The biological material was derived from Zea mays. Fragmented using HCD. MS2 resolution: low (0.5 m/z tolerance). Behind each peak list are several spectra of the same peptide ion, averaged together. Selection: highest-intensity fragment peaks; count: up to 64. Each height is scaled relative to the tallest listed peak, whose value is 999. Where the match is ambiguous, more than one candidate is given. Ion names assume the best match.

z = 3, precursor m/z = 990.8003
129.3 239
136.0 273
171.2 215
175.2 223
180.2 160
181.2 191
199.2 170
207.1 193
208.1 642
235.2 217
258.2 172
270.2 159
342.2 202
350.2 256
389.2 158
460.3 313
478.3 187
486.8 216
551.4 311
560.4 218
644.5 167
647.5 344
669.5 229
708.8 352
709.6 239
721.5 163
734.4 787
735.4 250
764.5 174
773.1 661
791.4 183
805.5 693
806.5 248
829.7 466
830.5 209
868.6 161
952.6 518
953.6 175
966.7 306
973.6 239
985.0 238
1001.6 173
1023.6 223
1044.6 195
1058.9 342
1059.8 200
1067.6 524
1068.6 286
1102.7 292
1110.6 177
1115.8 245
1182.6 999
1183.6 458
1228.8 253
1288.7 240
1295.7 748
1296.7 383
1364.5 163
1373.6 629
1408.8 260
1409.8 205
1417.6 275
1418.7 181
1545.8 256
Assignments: y1 at 175.2, y3^2 at 180.2, b2-H2O at 208.1, y3-NH3 at 342.2, b5-NH3 at 478.3, y5 at 560.4, y6 at 647.5, y7 at 734.4, y7 M+1 at 735.4, b8-H2O at 764.5, b14-H2O^2 at 773.1, y8 at 805.5, y8 M+1 at 806.5, b15-H2O^2 at 829.7, y9 or b17^2 at 952.6, b10-NH3 at 973.6, parent-H2O^3 at 985.0, y10 at 1067.6, y10 M+1 at 1068.6, b11-NH3 at 1102.7, y11 at 1182.6, y11 M+1 at 1183.6, b12-NH3 at 1288.7, y12 at 1295.7, y12 M+1 at 1296.7, y25^2 at 1373.6, y13 at 1408.8, y13 M+1 at 1409.8, b14-NH3 at 1545.8
Ranking:
  QPPTASLSAHEWEQLLDDFASSSNPSR | secure
Mods: none
Elemental formula: C128H192N36O46
Monoisotopic mass: 2969.3791 Da
Intensity explained: 60%